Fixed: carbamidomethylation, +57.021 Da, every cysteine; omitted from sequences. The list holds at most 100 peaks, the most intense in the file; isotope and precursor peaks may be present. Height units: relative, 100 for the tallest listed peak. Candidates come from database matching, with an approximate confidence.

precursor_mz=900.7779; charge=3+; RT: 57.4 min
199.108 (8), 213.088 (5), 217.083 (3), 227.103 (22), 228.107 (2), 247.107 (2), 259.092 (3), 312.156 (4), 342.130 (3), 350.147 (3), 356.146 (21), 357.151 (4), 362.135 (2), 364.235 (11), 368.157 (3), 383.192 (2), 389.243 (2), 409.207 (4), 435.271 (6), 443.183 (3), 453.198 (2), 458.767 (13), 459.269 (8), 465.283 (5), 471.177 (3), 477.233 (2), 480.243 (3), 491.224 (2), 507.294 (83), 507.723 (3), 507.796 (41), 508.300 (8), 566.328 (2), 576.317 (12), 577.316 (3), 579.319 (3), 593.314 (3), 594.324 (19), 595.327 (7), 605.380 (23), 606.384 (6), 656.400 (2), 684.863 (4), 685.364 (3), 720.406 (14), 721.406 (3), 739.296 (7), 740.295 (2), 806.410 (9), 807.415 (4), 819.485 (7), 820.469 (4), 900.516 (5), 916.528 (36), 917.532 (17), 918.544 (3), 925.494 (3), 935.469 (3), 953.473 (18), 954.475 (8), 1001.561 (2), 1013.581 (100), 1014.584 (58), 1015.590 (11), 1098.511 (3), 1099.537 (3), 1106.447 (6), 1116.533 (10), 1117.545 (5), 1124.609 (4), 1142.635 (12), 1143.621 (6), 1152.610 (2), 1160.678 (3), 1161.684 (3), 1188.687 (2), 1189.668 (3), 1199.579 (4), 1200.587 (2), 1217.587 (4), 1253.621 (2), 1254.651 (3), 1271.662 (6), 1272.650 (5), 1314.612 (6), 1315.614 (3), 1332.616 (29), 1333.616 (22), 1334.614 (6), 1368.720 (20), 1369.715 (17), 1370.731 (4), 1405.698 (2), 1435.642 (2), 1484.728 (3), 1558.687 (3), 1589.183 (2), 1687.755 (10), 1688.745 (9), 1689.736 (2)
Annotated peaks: y(3) +FLR (435.271) | y(5) +AV (605.380) | y(6) +D (720.406) | y(8) +PV (916.528) | y(8)++ (458.767) | y(9) +P (1013.581) | y(9)++ (507.294) | y(10) +E (1142.635) | y(11) +E (1271.662) | y(12) +P (1368.720) | y(12)++ (684.863) | b(3) +LIH (364.235) | b(4) +T (465.283) | b(5) +E (594.324) | b(7) +PD (806.410) | b(8) +F (953.473) | b(9) +Y (1116.533) | b(10) +T (1217.587) | b(11) +D (1332.616) | b(14) +PEE (1687.755) | y(10)-H2O (1124.609) | y(11)-NH3 (1254.651) | b(5)-H2O (576.317) | b(8)-H2O (935.469) | b(10)-H2O (1199.579) | b(11)-H2O (1314.612) | a(5) (566.328) | EP-CO internal (199.108) | PD internal (213.088) | TD internal (217.083) | EP internal (227.103) | EE internal (259.092) | PVD internal (312.156) | EPD internal (342.130) | HTE-H2O internal (350.147) | PEE internal (356.146) | HTE internal (368.157) | PVDA internal (383.192) | PPVD internal (409.207) | PEEP internal (453.198) | DPEE internal (471.177) | PPVDA internal (480.243) | PPVDAV internal (579.319) | PDFYTD internal (739.296) | EP internal 13C (228.107) | PEE internal 13C (357.151) | y(8)++ 13C (459.269) | y(9)++ 13C (507.796) | y(9)++ 13C2 (508.300) | b(5)-H2O 13C (577.316) | b(5) 13C (595.327) | y(5) 13C (606.384) | y(12)++ 13C (685.364) | y(6) 13C (721.406) | PDFYTD internal 13C (740.295) | b(7) 13C (807.415) | y(8) 13C (917.532) | b(8) 13C (954.475) | y(9) 13C (1014.584) | y(9) 13C2 (1015.590) | b(9) 13C (1117.545) | b(10)-H2O 13C (1200.587) | b(11)-H2O 13C (1315.614) | b(11) 13C (1333.616) | b(11) 13C2 (1334.614) | y(12) 13C (1369.715) | b(14) 13C (1688.745) | b(14) 13C2 (1689.736)
Top hit: LIHTEPDFYTDPEEPPVDAVFLR
Match probability: 99%
Calculated monoisotopic mass: 2699.3119 Da | Matched intensity: 89% | Cleavages seen: 15 of 22 | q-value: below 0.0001 | Precursor neutral mass: 2699.312 Da

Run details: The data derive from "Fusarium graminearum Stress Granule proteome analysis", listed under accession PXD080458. Sample organism: Fusarium graminearum. Conditions of this sample: extract: stress granule-enriched fraction. Cleavage enzyme: trypsin. The instrument was Q Exactive.